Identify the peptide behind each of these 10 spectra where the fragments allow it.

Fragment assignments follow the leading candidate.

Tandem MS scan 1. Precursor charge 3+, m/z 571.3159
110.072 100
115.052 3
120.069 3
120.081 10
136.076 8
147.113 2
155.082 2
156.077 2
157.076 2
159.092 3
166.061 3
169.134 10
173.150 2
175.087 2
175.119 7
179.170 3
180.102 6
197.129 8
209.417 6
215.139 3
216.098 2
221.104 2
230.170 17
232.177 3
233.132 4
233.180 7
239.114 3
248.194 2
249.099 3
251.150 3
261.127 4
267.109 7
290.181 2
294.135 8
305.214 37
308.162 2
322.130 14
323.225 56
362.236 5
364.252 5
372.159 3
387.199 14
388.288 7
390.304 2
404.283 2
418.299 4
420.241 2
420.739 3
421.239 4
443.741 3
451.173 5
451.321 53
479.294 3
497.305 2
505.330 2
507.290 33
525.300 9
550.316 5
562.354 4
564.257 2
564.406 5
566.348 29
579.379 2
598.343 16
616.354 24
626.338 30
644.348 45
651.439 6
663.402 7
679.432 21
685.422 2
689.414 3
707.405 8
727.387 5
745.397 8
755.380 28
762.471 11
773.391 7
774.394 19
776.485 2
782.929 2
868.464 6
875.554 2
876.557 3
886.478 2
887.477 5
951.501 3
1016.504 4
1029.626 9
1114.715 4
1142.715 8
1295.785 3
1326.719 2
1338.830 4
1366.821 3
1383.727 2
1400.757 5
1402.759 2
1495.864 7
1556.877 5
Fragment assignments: 451.321 (y1), 566.348 (y2), 679.432 (y3), 507.290 (b1), 644.348 (b2), 773.391 (b3), 387.199 (b3++), 886.478 (b4), 443.741 (b4++), 762.471 (y4-CH4SO), 875.554 (y5-CH4SO), 626.338 (b2-H2O), 755.380 (b3-H2O), 868.464 (b4-H2O), 479.294 (a1), 616.354 (a2), 745.397 (a3), 233.132 (internal-LM(+15.99)-CO), 239.114 (internal-HE-CO), 249.099 (internal-HE-H2O), 261.127 (internal-LM(+15.99)), 267.109 (internal-HE), 110.072 (immonium H), 159.092 (immonium W), 305.214 (cleaved tag)
Suggested sequence: (+304.21)-W(+15.99)HELM(+15.99)LDK(+304.21)
Reliability: more likely than not

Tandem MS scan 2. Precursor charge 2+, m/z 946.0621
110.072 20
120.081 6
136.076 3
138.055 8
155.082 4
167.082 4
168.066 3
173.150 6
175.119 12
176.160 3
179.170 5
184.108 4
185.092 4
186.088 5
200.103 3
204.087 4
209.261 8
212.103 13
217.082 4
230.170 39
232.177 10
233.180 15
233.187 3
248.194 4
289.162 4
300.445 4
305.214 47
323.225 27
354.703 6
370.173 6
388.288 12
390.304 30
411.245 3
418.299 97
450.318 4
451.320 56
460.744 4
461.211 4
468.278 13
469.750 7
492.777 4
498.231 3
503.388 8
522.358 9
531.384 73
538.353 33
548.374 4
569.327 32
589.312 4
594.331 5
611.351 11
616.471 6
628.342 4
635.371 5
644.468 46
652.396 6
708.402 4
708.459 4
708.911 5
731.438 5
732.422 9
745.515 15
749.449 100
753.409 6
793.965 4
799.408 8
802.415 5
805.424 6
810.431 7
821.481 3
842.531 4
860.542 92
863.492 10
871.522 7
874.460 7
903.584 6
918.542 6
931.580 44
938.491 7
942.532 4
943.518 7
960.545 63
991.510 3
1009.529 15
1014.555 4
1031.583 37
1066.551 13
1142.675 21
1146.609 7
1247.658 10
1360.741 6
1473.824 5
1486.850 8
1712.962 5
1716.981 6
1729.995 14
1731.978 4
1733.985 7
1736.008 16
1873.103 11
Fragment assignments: 451.320 (y1), 538.353 (y2), 652.396 (y3), 749.449 (y4), 863.492 (y5), 960.545 (y6), 1031.583 (y7), 1146.609 (y8), 1247.658 (y9), 1360.741 (y10), 1473.824 (y11), 418.299 (b1), 531.384 (b2), 644.468 (b3), 745.515 (b4), 860.542 (b5), 931.580 (b6), 1142.675 (b8), 635.371 (y3-NH3), 731.438 (y4-H2O), 732.422 (y4-NH3), 942.532 (y6-H2O), 943.518 (y6-NH3), 1014.555 (y7-NH3), 842.531 (b5-H2O), 390.304 (a1), 503.388 (a2), 616.471 (a3), 903.584 (a6), 184.108 (internal-PN-CO), 212.103 (internal-PN), 217.082 (internal-TD), 305.214 (cleaved tag)
Suggested sequence: (+304.21)-LLLTDAPNPNSK(+304.21)
Reliability: almost certain
Formula: C72[13C]14H145N17[15N]4O25; Calculated mass: 1890.1072 Da; Matched intensity: 63%; Taxon: Homo sapiens

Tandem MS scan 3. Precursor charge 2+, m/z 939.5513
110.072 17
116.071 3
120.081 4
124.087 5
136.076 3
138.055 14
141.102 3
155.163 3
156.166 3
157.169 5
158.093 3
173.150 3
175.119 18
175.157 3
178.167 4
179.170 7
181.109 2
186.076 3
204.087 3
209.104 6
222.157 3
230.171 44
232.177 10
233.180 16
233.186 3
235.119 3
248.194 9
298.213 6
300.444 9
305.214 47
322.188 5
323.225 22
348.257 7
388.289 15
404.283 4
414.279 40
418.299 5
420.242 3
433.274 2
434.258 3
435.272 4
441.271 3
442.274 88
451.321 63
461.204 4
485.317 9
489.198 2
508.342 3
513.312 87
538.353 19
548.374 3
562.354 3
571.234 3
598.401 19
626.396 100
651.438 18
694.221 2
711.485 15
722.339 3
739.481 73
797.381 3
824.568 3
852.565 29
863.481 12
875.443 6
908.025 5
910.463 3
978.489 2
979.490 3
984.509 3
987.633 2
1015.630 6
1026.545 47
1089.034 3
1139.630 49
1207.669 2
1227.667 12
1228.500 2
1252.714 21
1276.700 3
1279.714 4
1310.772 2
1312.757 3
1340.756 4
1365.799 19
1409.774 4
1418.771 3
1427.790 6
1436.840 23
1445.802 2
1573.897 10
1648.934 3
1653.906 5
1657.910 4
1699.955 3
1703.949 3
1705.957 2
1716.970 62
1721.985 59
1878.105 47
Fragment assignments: 451.321 (y1), 538.353 (y2), 651.438 (y3), 863.481 (y5), 1026.545 (y6), 1139.630 (y7), 1252.714 (y8), 1365.799 (y9), 1436.840 (y10), 442.274 (b1), 513.312 (b2), 626.396 (b3), 739.481 (b4), 852.565 (b5), 1015.630 (b6), 1227.667 (b8), 1340.756 (b9), 1427.790 (b10), 1409.774 (b10-H2O), 414.279 (a1), 485.317 (a2), 598.401 (a3), 711.485 (a4), 824.568 (a5), 987.633 (a6), 1312.757 (a9), 1878.105 (prec), 298.213 (internal-ALI), 489.198 (internal-IYD(-18.01)D), 110.072 (immonium H), 136.076 (immonium Y), 305.214 (cleaved tag)
Suggested sequence: (+304.21)-HALIIYD(-18.01)DLSK(+304.21)
Reliability: about even
Competing matches: (+304.21)-HALIIYDD(-18.01)LSK(+304.21) - about even
The doubt is over which residue is modified.
Taxon: Homo sapiens

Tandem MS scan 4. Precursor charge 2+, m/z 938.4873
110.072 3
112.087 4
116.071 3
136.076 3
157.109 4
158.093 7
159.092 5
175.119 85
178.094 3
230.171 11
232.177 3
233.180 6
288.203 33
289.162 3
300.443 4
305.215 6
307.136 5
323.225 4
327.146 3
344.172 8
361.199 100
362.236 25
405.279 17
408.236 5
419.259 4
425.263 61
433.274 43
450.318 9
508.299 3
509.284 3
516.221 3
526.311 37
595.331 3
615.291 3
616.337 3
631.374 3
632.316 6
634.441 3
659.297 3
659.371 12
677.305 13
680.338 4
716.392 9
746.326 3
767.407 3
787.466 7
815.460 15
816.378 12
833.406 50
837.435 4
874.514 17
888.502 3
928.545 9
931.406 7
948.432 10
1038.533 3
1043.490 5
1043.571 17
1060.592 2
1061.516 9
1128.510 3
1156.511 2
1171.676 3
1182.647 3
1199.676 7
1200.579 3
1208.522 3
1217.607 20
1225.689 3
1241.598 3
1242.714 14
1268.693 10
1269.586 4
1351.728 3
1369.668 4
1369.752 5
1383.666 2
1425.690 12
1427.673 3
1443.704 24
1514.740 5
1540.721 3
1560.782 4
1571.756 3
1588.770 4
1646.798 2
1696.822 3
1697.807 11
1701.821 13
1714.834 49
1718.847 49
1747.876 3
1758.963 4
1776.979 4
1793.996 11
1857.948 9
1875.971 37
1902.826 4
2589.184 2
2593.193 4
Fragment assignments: 175.119 (y1), 288.203 (y2), 425.263 (y3), 526.311 (y4), 677.305 (y5), 833.406 (y6), 948.432 (y7), 1061.516 (y8), 1217.607 (y10), 1443.704 (y12), 1514.740 (y13), 362.236 (b1), 433.274 (b2), 659.371 (b4), 716.392 (b5), 815.460 (b6), 928.545 (b7), 1043.571 (b8), 1199.676 (b9), 1588.770 (b12), 157.109 (y1-H2O), 158.093 (y1-NH3), 408.236 (y3-NH3), 508.299 (y4-H2O), 509.284 (y4-NH3), 659.297 (y5-H2O), 816.378 (y6-NH3), 931.406 (y7-NH3), 1200.579 (y10-NH3), 1425.690 (y12-H2O), 1182.647 (b9-NH3), 1571.756 (b12-NH3), 405.279 (a2), 631.374 (a4), 787.466 (a6), 1171.676 (a9), 1560.782 (a12), 1875.971 (prec), 110.072 (immonium H), 112.087 (immonium R-NH3), 305.215 (cleaved tag)
Suggested sequence: (+304.21)-GAPEGVIDRC(+47.98)THIR
Reliability: highly likely
Formula: C71[13C]7H131N23[15N]2O26S; Calculated mass: 1874.9593 Da; Matched intensity: 58%; Taxon: Homo sapiens

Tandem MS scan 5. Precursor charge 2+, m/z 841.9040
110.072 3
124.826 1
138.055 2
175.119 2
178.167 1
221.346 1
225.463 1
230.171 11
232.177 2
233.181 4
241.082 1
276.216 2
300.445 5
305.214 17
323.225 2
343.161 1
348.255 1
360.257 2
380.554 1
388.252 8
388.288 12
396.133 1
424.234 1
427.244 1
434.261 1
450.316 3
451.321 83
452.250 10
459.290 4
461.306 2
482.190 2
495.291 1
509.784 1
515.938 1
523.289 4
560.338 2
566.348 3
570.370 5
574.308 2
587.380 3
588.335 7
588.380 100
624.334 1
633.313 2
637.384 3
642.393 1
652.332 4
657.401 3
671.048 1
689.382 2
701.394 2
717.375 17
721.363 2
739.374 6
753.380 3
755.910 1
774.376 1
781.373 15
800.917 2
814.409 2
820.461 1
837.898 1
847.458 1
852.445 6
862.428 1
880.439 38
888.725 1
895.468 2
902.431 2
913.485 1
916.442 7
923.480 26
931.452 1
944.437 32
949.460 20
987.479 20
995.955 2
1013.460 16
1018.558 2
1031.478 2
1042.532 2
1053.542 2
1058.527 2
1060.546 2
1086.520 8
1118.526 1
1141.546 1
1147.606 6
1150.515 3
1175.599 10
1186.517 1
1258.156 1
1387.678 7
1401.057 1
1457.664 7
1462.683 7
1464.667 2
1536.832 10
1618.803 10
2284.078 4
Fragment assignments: 451.321 (y1), 588.380 (y2), 739.374 (y3), 902.431 (y4), 1031.478 (y5), 452.250 (b1), 523.289 (b2), 652.332 (b3), 781.373 (b4), 944.437 (b5), 570.370 (y2-H2O), 721.363 (y3-H2O), 459.290 (b2-CH4SO), 588.335 (b3-CH4SO), 717.375 (b4-CH4SO), 880.439 (b5-CH4SO), 495.291 (a2), 624.334 (a3), 753.380 (a4), 916.442 (a5), 110.072 (immonium H), 305.214 (cleaved tag)
Suggested sequence: (+304.21)-M(+15.99)AEEYC(+47.98)HK(+304.21)
Reliability: highly likely
Formula: C58[13C]14H113N13[15N]4O24S2; Calculated mass: 1681.7937 Da; Matched intensity: 55%; Taxon: Homo sapiens

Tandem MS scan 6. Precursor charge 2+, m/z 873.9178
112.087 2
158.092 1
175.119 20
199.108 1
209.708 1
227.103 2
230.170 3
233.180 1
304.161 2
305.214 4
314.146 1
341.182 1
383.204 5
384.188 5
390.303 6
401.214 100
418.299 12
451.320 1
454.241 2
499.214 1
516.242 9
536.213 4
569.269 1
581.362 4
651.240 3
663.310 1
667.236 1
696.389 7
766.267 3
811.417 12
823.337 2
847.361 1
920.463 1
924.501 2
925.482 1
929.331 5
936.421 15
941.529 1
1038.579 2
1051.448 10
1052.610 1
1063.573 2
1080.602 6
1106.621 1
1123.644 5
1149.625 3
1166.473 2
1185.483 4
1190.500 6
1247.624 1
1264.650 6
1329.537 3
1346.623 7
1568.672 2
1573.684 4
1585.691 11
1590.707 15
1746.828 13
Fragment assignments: 175.119 (y1), 304.161 (y2), 401.214 (y3), 516.242 (y4), 667.236 (y5), 823.337 (y6), 936.421 (y7), 1051.448 (y8), 1166.473 (y9), 1329.537 (y10), 418.299 (b1), 581.362 (b2), 696.389 (b3), 811.417 (b4), 924.501 (b5), 1080.602 (b6), 1346.623 (b8), 158.092 (y1-NH3), 383.204 (y3-H2O), 384.188 (y3-NH3), 499.214 (y4-NH3), 1063.573 (b6-NH3), 390.303 (a1), 1052.610 (a6), 1746.828 (prec), 199.108 (internal-PE-CO), 227.103 (internal-PE), 536.213 (internal-DLRC(+47.98)), 112.087 (immonium R-NH3), 305.214 (cleaved tag)
Suggested sequence: (+304.21)-LYDDLRC(+47.98)DPER
Reliability: highly likely
Formula: C66[13C]7H116N18[15N]2O27S; Calculated mass: 1745.8215 Da; Matched intensity: 75%; Taxon: Homo sapiens

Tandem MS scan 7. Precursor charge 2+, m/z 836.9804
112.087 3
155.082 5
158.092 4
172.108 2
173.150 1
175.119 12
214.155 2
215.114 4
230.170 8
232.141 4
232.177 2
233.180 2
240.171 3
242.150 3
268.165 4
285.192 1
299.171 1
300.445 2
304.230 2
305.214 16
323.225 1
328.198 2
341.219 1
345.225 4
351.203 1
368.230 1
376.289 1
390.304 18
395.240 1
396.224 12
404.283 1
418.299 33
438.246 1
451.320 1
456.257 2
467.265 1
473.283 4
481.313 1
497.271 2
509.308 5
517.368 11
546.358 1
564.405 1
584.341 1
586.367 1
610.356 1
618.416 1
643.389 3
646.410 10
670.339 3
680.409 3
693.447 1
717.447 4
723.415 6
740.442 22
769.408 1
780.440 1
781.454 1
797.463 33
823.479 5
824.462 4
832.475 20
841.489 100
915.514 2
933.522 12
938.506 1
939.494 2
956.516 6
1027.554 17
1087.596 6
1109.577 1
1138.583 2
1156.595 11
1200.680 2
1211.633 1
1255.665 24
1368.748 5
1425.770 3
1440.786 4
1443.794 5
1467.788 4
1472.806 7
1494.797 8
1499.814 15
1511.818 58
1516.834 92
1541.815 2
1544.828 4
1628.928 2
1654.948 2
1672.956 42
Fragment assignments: 175.119 (y1), 232.141 (y2), 345.225 (y3), 473.283 (y4), 586.367 (y5), 643.389 (y6), 740.442 (y7), 841.489 (y8), 956.516 (y9), 1027.554 (y10), 1156.595 (y11), 1255.665 (y12), 418.299 (b1), 517.368 (b2), 646.410 (b3), 717.447 (b4), 832.475 (b5), 933.522 (b6), 1087.596 (b8), 1200.680 (b9), 158.092 (y1-NH3), 215.114 (y2-NH3), 328.198 (y3-NH3), 456.257 (y4-NH3), 723.415 (y7-NH3), 823.479 (y8-H2O), 824.462 (y8-NH3), 938.506 (y9-H2O), 939.494 (y9-NH3), 1138.583 (y11-H2O), 915.514 (b6-H2O), 390.304 (a1), 618.416 (a3), 1672.956 (prec), 155.082 (internal-PG), 214.155 (internal-IQ-CO), 242.150 (internal-IQ), 268.165 (internal-PGI), 299.171 (internal-GIQ), 396.224 (internal-PGIQ), 509.308 (internal-PGIQI), 112.087 (immonium R-NH3), 305.214 (cleaved tag)
Suggested sequence: (+304.21)-IVEADTPGIQIGR
Reliability: almost certain
Formula: C67[13C]7H126N18[15N]2O23; Calculated mass: 1671.9480 Da; Matched intensity: 60%; Taxon: Homo sapiens

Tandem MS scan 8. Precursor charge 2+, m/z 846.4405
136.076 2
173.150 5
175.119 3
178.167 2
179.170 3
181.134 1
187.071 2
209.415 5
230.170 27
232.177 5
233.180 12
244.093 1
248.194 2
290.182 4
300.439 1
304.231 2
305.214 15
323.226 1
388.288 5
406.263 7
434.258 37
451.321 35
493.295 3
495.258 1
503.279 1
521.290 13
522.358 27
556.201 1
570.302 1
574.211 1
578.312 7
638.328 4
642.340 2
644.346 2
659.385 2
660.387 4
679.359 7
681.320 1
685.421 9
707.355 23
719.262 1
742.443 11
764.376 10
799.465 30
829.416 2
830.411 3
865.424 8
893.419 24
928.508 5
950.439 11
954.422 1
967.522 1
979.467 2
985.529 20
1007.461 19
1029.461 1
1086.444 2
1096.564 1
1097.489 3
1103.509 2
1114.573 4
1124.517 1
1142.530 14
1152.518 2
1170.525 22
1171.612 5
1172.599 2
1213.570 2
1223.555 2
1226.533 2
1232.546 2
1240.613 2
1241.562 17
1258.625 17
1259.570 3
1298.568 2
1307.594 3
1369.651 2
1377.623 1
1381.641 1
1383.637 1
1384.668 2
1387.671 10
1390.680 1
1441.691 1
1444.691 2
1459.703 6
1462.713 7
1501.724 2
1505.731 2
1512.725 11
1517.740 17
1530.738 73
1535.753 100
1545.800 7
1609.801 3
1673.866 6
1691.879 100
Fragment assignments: 451.321 (y1), 522.358 (y2), 685.421 (y3), 742.443 (y4), 799.465 (y5), 928.508 (y6), 985.529 (y7), 1114.573 (y8), 1258.625 (y10), 434.258 (b1), 521.290 (b2), 578.312 (b3), 707.355 (b4), 764.376 (b5), 893.419 (b6), 950.439 (b7), 1007.461 (b8), 1170.525 (b9), 1241.562 (b10), 1096.564 (y8-H2O), 1240.613 (y10-H2O), 503.279 (b2-H2O), 1152.518 (b9-H2O), 1223.555 (b10-H2O), 406.263 (a1), 493.295 (a2), 679.359 (a4), 865.424 (a6), 979.467 (a8), 1142.530 (a9), 1213.570 (a10), 1691.879 (prec), 187.071 (internal-GE), 244.093 (internal-GEG), 136.076 (immonium Y), 305.214 (cleaved tag)
Suggested sequence: (+304.21)-ESGEGQ(+0.98)GGYAK(+304.21)
Reliability: almost certain
Formula: C60[13C]14H116N14[15N]4O26; Calculated mass: 1690.8659 Da; Matched intensity: 57%; Taxon: Homo sapiens

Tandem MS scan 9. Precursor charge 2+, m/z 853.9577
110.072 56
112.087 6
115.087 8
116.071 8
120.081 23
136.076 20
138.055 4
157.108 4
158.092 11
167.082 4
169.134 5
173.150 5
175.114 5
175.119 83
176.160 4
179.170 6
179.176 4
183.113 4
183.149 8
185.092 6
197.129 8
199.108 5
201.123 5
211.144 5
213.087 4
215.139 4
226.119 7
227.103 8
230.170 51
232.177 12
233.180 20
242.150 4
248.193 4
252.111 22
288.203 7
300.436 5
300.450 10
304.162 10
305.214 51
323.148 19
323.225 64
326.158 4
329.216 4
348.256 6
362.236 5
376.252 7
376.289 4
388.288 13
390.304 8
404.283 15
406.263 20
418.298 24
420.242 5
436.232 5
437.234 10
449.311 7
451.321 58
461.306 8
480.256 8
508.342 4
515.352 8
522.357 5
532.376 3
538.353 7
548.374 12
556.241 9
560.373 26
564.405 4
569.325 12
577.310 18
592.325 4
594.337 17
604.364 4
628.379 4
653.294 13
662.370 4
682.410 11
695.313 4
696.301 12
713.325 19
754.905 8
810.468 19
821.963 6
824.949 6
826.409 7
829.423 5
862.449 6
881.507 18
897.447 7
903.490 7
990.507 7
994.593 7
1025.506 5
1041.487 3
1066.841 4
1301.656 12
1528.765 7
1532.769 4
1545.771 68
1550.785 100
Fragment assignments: 175.119 (y1), 713.325 (y5), 826.409 (y6), 897.447 (y7), 1025.506 (y8), 1301.656 (y10), 406.263 (b1), 569.325 (b2), 682.410 (b3), 810.468 (b4), 881.507 (b5), 994.593 (b6), 157.108 (y1-H2O), 158.092 (y1-NH3), 695.313 (y5-H2O), 696.301 (y5-NH3), 112.087 (immonium R-NH3), 120.081 (immonium F), 136.076 (immonium Y), 305.214 (cleaved tag)
Suggested sequence: (+304.21)-TYLQALP(+15.99)YFDR
Reliability: more likely than not

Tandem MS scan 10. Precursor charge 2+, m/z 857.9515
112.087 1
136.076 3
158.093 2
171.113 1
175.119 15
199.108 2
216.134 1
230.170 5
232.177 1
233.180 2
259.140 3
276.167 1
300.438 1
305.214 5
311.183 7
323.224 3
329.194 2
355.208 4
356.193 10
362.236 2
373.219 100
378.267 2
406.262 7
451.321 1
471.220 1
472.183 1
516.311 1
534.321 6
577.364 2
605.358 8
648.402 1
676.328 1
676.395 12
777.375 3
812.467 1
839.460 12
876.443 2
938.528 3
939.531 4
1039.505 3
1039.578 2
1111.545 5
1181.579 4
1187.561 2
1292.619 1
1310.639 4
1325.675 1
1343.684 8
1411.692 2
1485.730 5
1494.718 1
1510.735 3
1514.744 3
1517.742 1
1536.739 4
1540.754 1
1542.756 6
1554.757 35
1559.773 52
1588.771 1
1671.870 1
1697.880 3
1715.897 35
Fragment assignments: 175.119 (y1), 276.167 (y2), 373.219 (y3), 676.328 (y6), 777.375 (y7), 876.443 (y8), 1039.505 (y9), 1181.579 (y11), 406.262 (b1), 534.321 (b2), 605.358 (b3), 676.395 (b4), 839.460 (b5), 938.528 (b6), 1039.578 (b7), 158.093 (y1-NH3), 259.140 (y2-NH3), 355.208 (y3-H2O), 356.193 (y3-NH3), 471.220 (y4-NH3), 1292.619 (y12-NH3), 516.311 (b2-H2O), 378.267 (a1), 577.364 (a3), 648.402 (a4), 171.113 (internal-PT-CO), 199.108 (internal-PT), 112.087 (immonium R-NH3), 136.076 (immonium Y), 305.214 (cleaved tag)
Suggested sequence: (+304.21)-TQAAYVTTSDPTR
Reliability: almost certain
Formula: C67[13C]7H120N18[15N]2O26; Calculated mass: 1713.8858 Da; Matched intensity: 52%; Taxon: Homo sapiens

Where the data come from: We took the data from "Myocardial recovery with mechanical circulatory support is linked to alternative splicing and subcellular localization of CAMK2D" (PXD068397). Organism of origin: Homo sapiens. Cleavage enzyme: trypsin. Spectrometer: Q Exactive HF-X. Fragments with a clear isotope pattern were recalculated as singly charged ions.